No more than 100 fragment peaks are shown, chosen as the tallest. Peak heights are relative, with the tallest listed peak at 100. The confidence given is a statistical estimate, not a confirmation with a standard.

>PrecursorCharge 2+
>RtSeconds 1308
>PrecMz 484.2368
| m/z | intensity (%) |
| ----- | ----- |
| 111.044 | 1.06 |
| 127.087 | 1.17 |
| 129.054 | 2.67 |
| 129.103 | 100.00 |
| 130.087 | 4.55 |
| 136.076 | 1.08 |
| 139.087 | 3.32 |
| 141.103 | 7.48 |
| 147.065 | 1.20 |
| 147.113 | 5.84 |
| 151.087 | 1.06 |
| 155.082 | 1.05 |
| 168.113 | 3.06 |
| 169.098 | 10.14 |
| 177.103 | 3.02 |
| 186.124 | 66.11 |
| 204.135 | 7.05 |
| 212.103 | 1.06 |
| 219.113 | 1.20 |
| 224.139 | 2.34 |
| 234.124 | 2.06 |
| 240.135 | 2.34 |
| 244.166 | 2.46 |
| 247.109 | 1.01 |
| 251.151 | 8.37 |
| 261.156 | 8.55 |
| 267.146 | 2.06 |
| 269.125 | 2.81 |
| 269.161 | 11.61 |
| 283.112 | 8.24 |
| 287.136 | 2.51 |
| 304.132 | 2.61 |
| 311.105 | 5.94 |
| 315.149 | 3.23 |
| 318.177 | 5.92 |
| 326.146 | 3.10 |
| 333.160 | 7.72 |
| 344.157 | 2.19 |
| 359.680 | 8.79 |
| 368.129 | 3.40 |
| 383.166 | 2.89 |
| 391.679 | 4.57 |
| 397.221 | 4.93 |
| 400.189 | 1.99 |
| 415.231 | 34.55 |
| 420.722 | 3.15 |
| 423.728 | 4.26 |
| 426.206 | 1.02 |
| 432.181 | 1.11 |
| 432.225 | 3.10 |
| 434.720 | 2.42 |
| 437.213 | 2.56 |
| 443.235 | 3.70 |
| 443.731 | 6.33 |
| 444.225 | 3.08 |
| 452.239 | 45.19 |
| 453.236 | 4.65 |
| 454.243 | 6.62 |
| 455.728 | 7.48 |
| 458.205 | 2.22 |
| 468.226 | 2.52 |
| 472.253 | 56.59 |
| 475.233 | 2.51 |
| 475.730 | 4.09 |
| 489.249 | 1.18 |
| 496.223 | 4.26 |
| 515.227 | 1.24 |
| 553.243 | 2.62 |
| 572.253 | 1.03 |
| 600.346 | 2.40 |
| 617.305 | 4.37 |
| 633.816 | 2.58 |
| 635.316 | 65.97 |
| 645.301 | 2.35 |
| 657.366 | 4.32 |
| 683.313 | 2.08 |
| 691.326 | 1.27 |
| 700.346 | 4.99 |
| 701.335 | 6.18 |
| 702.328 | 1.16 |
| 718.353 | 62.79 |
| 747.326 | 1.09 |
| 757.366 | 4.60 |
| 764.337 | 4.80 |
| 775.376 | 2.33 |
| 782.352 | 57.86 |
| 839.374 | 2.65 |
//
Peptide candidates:
1. GKM[Oxidation]YGPGGGK | 99%
PTMs: oxidation on M3 | Elemental formula: C41H66N12O13S | Error: -0.3 ppm | Share of listed intensity explained: 83% | Bond coverage: 9 of 9 | From protein: Pancreatic adenocarcinoma up-regulated factor (ZG16B, Q96DA0) | Location: 17-26 | Neutral mass: 966.459 Da | Residues the ladder does not order: none
Peak labels: 147.113 = y1, 204.135 = y2, 261.156 = y3, 318.177 = y4, 415.231 = y5, 472.253 = y6, 635.316 = y7, 782.352 = y8, 391.679 = y8++, 455.728 = y9++, 186.124 = b2, 333.160 = b3, 496.223 = b4, 553.243 = b5, 764.337 = b8, 129.103 = y1-H2O, 130.087 = y1-NH3, 718.353 = y8-CH4SO, 359.680 = y8-CH4SO++, 383.166 = y8-NH3++, 423.728 = y9-CH4SO++, 168.113 = b2-H2O, 169.098 = b2-NH3, 269.161 = b3-CH4SO, 315.149 = b3-H2O, 432.225 = b4-CH4SO, 489.249 = b5-CH4SO, 700.346 = b8-CH4SO, 757.366 = b9-CH4SO, 468.226 = a4, 452.239 = prec-CH4SO++, 475.233 = prec-H2O++, 475.730 = prec-NH3++, 127.087 = GP-CO internal, 155.082 = GP internal, 212.103 = GPG internal, 269.125 = GPGG internal, 283.112 = M[Oxidation]Y-CO internal, 311.105 = M[Oxidation]Y internal, 368.129 = M[Oxidation]YG internal, 136.076 = Imm-Y

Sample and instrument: Sample organism: Homo sapiens. Method used for fragmentation: HCD.